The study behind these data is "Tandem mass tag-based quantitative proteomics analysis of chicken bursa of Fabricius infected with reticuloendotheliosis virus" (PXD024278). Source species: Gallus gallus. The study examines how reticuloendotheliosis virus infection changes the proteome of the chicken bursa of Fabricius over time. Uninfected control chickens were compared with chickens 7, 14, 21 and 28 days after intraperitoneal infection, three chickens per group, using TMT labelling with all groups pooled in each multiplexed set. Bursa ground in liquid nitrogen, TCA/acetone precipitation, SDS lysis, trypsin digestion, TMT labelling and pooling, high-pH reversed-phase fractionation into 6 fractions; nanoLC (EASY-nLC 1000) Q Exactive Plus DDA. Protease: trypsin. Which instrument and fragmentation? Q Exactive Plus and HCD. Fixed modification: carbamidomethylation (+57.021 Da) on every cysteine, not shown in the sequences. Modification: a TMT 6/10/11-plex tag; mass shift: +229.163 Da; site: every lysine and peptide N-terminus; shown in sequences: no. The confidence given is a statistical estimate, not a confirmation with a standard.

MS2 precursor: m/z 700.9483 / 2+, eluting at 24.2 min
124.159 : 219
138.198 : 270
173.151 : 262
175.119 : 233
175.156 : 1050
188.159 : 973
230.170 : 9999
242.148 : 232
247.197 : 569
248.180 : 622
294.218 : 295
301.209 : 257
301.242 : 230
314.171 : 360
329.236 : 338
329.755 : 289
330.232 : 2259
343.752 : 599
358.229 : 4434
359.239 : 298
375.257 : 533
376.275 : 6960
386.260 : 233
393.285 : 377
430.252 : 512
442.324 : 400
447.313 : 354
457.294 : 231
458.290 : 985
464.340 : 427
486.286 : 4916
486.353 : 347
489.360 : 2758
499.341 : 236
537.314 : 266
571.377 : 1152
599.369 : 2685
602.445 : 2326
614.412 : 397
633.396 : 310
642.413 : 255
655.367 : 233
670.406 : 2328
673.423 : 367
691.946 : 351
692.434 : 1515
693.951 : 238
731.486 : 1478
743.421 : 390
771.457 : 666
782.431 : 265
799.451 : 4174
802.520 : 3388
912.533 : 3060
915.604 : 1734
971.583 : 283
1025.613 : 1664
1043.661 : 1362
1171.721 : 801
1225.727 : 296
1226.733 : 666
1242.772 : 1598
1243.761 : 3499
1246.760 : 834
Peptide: QQIAEIIK 0.99
Modified residues: only the fixed ones; Elemental formula: C58[13C]8H115N13[15N]2O17; Calculated mass: 1399.8804 Da; Mass error: +1.1 ppm; Cleavages seen: 7 of 7; Measured neutral mass: 1399.882 Da; Order not shown by the fragments: none
Annotated peaks:
124.159 : 219 (none)
138.198 : 270 (none)
173.151 : 262 (none)
175.119 : 233 (none)
175.156 : 1050 (none)
188.159 : 973 (none)
230.170 : 9999 (intact tag)
242.148 : 232 (internal QI)
247.197 : 569 (none)
248.180 : 622 (none)
294.218 : 295 (none)
301.209 : 257 (none)
301.242 : 230 (none)
314.171 : 360 (internal IAE)
329.236 : 338 (none)
329.755 : 289 (none)
330.232 : 2259 (a1)
343.752 : 599 (none)
358.229 : 4434 (b1)
359.239 : 298 (none)
375.257 : 533 (none)
376.275 : 6960 (y1)
386.260 : 233 (none)
393.285 : 377 (none)
430.252 : 512 (none)
442.324 : 400 (none)
447.313 : 354 (none)
457.294 : 231 (none)
458.290 : 985 (a2)
464.340 : 427 (none)
486.286 : 4916 (b2)
486.353 : 347 (none)
489.360 : 2758 (y2)
499.341 : 236 (none)
537.314 : 266 (none)
571.377 : 1152 (a3)
599.369 : 2685 (b3)
602.445 : 2326 (y3)
614.412 : 397 (none)
633.396 : 310 (none)
642.413 : 255 (a4)
655.367 : 233 (none)
670.406 : 2328 (b4)
673.423 : 367 (none)
691.946 : 351 (precursor-H2O 2+)
692.434 : 1515 (precursor-NH3 2+)
693.951 : 238 (none)
731.486 : 1478 (y4)
743.421 : 390 (none)
771.457 : 666 (a5)
782.431 : 265 (b5-NH3)
799.451 : 4174 (b5)
802.520 : 3388 (y5)
912.533 : 3060 (b6)
915.604 : 1734 (y6)
971.583 : 283 (none)
1025.613 : 1664 (b7)
1043.661 : 1362 (y7)
1171.721 : 801 (none)
1225.727 : 296 (none)
1226.733 : 666 (none)
1242.772 : 1598 (none)
1243.761 : 3499 (none)
1246.760 : 834 (none)